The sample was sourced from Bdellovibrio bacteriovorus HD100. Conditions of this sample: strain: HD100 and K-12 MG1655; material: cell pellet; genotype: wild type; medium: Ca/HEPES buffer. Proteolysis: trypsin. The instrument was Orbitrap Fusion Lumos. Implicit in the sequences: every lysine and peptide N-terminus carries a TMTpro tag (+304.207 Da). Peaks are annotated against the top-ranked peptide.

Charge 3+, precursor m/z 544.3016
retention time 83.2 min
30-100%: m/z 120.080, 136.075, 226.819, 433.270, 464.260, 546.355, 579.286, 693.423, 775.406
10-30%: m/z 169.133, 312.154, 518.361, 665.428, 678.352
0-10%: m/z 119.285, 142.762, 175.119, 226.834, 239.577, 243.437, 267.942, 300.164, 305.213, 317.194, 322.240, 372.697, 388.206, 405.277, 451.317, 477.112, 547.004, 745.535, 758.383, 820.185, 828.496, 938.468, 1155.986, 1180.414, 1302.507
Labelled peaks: {"175.119": "y1", "317.194": "y3", "464.260": "y4", "579.286": "y5", "678.352": "y6", "775.406": "y7", "388.206": "y7^2+", "938.468": "y8", "433.270": "b1", "546.355": "b2", "693.423": "b3", "300.164": "y3-NH3", "758.383": "y7-NH3", "405.277": "a1", "518.361": "a2", "665.428": "a3", "312.154": "int. PVD", "120.080": "imm F", "136.075": "imm Y", "305.213": "tag ion"}
First choice: QLFYPVDFAAR (prob. 0.99)
Mods: only the fixed ones
Chemical formula: C72[13C]7H116N16[15N]2O19
Precursor error: -0.6 ppm
Intensity explained: 72%
Protein: Oxidoreductase (Bd2890, Q6MJ93)
Organism: Bdellovibrio bacteriovorus
Neutral mass: 1629.883 Da
Order taken from the database: none